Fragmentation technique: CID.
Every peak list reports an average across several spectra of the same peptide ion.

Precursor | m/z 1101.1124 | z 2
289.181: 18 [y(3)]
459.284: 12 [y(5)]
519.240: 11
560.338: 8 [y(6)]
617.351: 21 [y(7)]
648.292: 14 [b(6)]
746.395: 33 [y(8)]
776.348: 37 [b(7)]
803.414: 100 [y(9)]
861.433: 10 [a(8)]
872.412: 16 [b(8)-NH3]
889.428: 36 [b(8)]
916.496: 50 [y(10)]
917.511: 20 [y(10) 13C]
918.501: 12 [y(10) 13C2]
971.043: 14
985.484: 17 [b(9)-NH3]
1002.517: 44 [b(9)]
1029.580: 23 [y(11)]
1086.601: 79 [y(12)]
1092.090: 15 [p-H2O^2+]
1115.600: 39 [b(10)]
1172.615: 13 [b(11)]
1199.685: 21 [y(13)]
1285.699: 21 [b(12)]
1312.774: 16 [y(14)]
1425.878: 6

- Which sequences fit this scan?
  NFVGTEQILLGLIGEGTGIAAK, high, 99%